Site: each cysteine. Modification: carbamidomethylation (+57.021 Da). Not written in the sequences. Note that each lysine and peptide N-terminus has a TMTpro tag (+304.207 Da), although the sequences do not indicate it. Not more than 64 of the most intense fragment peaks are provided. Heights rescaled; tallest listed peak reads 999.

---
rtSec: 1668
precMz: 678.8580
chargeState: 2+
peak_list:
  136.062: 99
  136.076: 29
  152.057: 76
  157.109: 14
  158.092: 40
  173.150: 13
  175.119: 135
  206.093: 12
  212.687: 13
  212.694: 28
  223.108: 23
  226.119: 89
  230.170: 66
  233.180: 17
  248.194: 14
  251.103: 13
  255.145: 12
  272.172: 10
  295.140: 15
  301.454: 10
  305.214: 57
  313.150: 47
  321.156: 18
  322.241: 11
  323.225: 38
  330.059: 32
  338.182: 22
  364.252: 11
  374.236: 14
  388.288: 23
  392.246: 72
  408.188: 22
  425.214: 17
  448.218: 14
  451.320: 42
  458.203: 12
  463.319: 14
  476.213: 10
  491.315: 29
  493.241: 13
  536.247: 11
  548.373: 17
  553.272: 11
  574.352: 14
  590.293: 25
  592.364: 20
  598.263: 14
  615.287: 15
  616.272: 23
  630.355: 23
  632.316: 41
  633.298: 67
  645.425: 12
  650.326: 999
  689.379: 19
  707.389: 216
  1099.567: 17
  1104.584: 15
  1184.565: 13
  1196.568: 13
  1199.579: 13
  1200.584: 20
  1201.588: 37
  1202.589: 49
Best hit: SVTDPQSYR
Certainty: confident
Other candidates: -
PTMs: only the fixed ones
Calculated monoisotopic mass: 1355.7006 Da
Mass error: +0.6 ppm
Protein: Mitochondrial 2-oxodicarboxylate carrier (Slc25a21, Q8BZ09)
Position in protein: 45-53
Protein's organism: Mus musculus
Measured neutral mass: 1355.701 Da
Annotated peaks: {"y1": 175.119, "y2": 338.182, "y3": 425.214, "y4": 553.272, "y5": 650.326, "b1": 392.246, "b2": 491.315, "b3": 592.364, "b4": 707.389, "y1-H2O": 157.109, "y1-NH3": 158.092, "y2-NH3": 321.156, "y3-NH3": 408.188, "y4-NH3": 536.247, "y5-H2O": 632.316, "y5-NH3": 633.298, "b3-H2O": 574.352, "b4-H2O": 689.379, "a1": 364.252, "a2": 463.319, "int(SY-CO)": 223.108, "int(PQ)": 226.119, "int(SY)": 251.103, "int(PQS-H2O)": 295.140, "int(PQS)": 313.150, "int(PQSY)": 476.213, "immonium Y": 136.076, "whole tag": 305.214}

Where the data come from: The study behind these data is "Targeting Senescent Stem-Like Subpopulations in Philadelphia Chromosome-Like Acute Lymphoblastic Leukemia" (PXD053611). Organism(s): Mus musculus. The protease used was trypsin. MS/MS on Q Exactive HF, fragmentation by HCD.